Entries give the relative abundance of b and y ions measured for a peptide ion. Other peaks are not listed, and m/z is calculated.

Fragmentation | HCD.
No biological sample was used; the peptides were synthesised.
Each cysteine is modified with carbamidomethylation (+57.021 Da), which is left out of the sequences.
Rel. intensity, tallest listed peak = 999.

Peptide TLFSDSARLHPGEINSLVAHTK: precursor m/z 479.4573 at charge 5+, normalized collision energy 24
1. 869.484 (50) <y(8)>
2. 863.431 (80) <b(16) 2+>
3. 819.915 (160) <b(15) 2+>
4. 762.894 (70) <b(14) 2+>
5. 755.441 (60) <y(7)>
6. 727.047 (20) <y(20) 3+>
7. 706.352 (30) <b(13) 2+>
8. 678.024 (250) <y(19) 3+>
9. 668.409 (100) <y(6)>
10. 649.013 (120) <y(18) 3+>
11. 641.831 (30) <b(12) 2+>
12. 633.346 (140) <y(12) 2+>
13. 610.671 (40) <y(17) 3+>
14. 575.957 (70) <b(16) 3+>
15. 564.793 (30) <b(10) 2+>
16. 555.325 (999) <y(5)>
17. 546.946 (60) <b(15) 3+>
18. 471.237 (10) <b(13) 3+>
19. 456.257 (430) <y(4)>
20. 435.246 (10) <y(8) 2+>
21. 428.223 (10) <b(12) 3+>
22. 422.566 (130) <y(12) 3+>
23. 409.216 (30) <b(11) 3+>
24. 385.219 (80) <y(3)>
25. 378.224 (50) <y(7) 2+>
26. 334.708 (40) <y(6) 2+>
27. 278.166 (140) <y(5) 2+>
28. 248.160 (60) <y(2)>
29. 228.632 (10) <y(4) 2+>
30. 215.139 (350) <b(2)>
31. 147.113 (10) <y(1)>

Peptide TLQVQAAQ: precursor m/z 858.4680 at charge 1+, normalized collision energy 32
1. 712.399 (40) <b(7)>
2. 641.362 (130) <b(6)>
3. 570.325 (60) <b(5)>
4. 516.278 (40) <y(5)>
5. 442.266 (300) <b(4)>
6. 417.209 (160) <y(4)>
7. 343.198 (999) <b(3)>
8. 289.151 (130) <y(3)>
9. 218.114 (210) <y(2)>
10. 215.139 (270) <b(2)>
11. 147.076 (230) <y(1)>

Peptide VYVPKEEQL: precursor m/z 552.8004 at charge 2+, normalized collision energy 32
1. 1005.525 (40) <y(8)>
2. 845.440 (20) <b(7)>
3. 842.462 (350) <y(7)>
4. 743.393 (999) <y(6)>
5. 646.341 (70) <y(5)>
6. 518.246 (20) <y(4)>
7. 372.200 (50) <y(6) 2+>
8. 362.207 (30) <b(3)>
9. 263.139 (919) <b(2)>
10. 260.160 (20) <y(2)>
11. 132.102 (50) <y(1)>

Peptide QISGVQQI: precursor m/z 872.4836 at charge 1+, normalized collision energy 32
1. 741.389 (271) <b(7)>
2. 631.341 (228) <y(6)>
3. 613.330 (385) <b(6)>
4. 485.272 (728) <b(5)>
5. 388.219 (542) <y(3)>
6. 386.203 (428) <b(4)>
7. 329.182 (200) <b(3)>
8. 260.160 (485) <y(2)>
9. 242.150 (999) <b(2)>
10. 132.102 (214) <y(1)>